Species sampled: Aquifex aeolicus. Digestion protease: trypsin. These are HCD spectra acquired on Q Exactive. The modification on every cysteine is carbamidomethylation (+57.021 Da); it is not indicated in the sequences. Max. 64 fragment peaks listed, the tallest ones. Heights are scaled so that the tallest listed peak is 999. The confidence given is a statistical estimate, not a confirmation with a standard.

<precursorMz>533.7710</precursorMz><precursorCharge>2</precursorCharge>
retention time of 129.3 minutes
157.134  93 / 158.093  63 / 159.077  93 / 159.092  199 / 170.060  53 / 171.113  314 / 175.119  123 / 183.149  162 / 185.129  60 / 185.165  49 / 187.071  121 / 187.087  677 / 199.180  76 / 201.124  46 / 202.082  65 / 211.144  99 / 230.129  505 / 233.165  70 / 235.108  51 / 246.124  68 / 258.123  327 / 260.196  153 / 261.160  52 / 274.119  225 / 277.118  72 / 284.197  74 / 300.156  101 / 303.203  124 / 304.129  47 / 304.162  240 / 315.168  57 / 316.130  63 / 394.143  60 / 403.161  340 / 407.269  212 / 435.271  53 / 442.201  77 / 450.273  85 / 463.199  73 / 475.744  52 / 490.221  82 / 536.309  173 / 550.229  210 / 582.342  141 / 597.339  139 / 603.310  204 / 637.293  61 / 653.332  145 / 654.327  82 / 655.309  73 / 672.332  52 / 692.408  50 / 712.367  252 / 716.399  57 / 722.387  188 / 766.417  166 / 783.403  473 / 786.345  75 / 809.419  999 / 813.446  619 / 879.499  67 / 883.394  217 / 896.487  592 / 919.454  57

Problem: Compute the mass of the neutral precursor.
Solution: 1065.527 Da, the result of (m/z minus 1.00728) times 2.

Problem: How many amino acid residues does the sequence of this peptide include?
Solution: 8 residues.

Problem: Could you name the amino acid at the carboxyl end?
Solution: Lysine, written K.

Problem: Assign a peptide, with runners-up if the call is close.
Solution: AWSWEFIK
ID confidence: confident
Could also be: none

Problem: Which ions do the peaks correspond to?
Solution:
* 159.092 = immonium W
* 230.129 = a2
* 258.123 = b2
* 260.196 = y2
* 403.161 = internal SWE
* 407.269 = y3
* 463.199 = internal WEF
* 536.309 = y4
* 550.229 = internal SWEF
* 722.387 = y5
* 809.419 = y6
Looks chimeric with: AVLADFFGVK (2+, m/z 533.80): b2 171.113, b3 284.197, y3 303.203, y4 450.273, y5 597.339, y6 712.367, y7 783.403, y8 896.487